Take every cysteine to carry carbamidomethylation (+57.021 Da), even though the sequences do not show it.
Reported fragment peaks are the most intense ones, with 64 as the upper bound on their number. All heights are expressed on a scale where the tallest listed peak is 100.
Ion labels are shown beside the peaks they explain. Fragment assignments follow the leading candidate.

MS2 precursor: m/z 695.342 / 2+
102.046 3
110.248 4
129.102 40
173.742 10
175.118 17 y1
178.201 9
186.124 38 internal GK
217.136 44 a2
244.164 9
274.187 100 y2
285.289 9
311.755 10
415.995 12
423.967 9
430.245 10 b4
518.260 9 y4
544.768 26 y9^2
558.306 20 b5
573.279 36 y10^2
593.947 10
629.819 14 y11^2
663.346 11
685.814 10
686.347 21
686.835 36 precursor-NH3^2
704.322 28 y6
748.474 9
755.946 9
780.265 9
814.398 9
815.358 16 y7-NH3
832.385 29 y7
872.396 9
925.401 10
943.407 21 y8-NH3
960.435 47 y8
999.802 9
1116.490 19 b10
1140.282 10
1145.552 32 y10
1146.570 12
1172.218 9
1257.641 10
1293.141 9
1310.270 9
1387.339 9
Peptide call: MLGKQQGEEDVR, 99%
PTMs: none
Precursor neutral mass: 1388.669 Da

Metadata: Conditions of this sample: run type: standard. Fragmented using HCD. The peptides are synthetic standards.